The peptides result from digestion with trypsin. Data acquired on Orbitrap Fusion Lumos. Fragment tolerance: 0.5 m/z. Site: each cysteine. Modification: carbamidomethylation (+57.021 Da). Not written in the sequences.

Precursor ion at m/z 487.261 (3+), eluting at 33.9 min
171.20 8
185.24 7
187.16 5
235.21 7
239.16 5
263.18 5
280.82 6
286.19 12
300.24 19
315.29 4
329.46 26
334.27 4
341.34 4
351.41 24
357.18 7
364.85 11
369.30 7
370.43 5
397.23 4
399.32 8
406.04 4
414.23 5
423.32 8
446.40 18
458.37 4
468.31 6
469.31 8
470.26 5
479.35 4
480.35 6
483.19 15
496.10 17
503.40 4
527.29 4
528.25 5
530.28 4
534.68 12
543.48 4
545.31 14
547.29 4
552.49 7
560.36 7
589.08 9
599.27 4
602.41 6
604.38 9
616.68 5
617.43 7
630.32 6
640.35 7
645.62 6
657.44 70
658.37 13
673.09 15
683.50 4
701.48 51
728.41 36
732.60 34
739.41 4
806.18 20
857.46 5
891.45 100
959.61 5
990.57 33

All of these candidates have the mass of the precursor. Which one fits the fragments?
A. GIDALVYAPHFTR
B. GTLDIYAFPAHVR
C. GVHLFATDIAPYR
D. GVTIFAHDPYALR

Pick A, GIDALVYAPHFTR. Count the b and y ions that match: 19 for A, 3 for B, 2 for C and 4 for D.

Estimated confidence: near certain, 98%
Assignments:
m/z 171.20: b2
m/z 286.19: b3
m/z 329.46: y5^2
m/z 357.18: b4
m/z 364.85: y6^2
m/z 423.32: y3
m/z 446.40: y7^2
m/z 496.10: y8^2
m/z 552.49: y9^2
m/z 560.36: y4
m/z 640.35: y5-NH3
m/z 645.62: y11^2
m/z 657.44: y5
m/z 658.37: y5 isotope
m/z 701.48: y12^2
m/z 728.41: y6
m/z 732.60: b7
m/z 891.45: y7
m/z 990.57: y8